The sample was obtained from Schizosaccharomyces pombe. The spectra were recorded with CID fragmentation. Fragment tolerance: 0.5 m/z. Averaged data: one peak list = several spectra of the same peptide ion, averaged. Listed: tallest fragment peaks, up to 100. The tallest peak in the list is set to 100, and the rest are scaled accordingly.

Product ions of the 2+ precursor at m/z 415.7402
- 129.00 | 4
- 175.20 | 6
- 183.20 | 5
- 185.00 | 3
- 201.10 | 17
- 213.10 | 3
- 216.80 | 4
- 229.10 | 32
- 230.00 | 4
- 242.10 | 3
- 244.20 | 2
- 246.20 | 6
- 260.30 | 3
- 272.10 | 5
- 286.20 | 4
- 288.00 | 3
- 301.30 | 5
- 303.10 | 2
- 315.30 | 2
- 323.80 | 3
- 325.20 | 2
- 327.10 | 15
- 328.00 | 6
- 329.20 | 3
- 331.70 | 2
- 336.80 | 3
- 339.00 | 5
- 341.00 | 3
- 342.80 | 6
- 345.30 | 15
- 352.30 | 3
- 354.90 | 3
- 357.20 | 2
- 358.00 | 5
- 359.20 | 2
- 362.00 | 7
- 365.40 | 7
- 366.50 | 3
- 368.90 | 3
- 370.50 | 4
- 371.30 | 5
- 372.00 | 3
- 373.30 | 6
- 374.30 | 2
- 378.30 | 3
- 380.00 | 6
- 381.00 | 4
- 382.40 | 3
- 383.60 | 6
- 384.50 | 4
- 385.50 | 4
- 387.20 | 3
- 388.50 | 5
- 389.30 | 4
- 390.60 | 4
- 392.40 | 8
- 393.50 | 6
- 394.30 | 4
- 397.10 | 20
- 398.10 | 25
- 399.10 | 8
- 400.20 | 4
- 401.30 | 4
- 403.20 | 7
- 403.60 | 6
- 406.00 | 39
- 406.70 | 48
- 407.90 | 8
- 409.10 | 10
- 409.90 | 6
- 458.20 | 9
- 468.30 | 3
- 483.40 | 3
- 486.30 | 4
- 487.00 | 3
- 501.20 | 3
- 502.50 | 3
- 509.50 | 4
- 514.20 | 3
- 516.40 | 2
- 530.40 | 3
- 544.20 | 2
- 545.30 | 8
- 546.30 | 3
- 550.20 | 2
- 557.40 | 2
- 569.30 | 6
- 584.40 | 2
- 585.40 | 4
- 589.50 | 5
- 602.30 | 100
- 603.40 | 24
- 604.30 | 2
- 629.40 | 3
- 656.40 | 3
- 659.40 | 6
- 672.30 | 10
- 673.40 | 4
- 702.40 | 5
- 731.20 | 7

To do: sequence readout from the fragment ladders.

The neutral mass calculated from the precursor m/z 415.7402 and charge 2+ is 829.466 Da.

y series, reading in from the C-terminus, initial value water plus a proton (19.018):
y2 246.20: +227.18 = possibly A + R, or K/Q + V, or L/I + N
y3 345.30: +99.10 = V
y4 458.20: +112.90 = L/I
y5 545.30: +87.10 = S
y6 602.30: +57.00 = G
From the last y ion to the intact peptide (MH+): 228.17 = possibly D + L/I, or E + V, or M + P, or N + N

b series from the N-terminal end, starting value H+ (1.007):
b2 229.10: +228.09 = possibly D + L/I, or E + V, or M + P, or N + N
b3 286.20: +57.10 = G
b5 486.30: +200.10 = possibly A + E, or C + P, or L/I + S, or T + V
b7 656.40: +170.10 = possibly A + V, or G + L/I
MH+ minus water minus the last b ion: 156.06 = R

Given the precursor mass, the b ion at 656.40 and the y ion at 246.20 break bonds that are 71.12 apart: A

Together the steps give [gap 228.09]GSLVAR, with each open stretch written as its mass. L is written for L/I.

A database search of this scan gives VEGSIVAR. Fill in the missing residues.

The gap of 228.09 is VE, calculated 228.111.
The peptide's calculated mass is 829.466 Da.

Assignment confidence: firm, 99%
Marked peaks:
  201.10 a2
  229.10 b2
  246.20 y2
  286.20 b3
  327.10 y3-H2O
  345.30 y3
  406.70 precursor-H2O^2+
  458.20 y4
  486.30 b5
  545.30 y5
  546.30 y5 isotope
  602.30 y6
  603.40 y6 isotope
  656.40 b7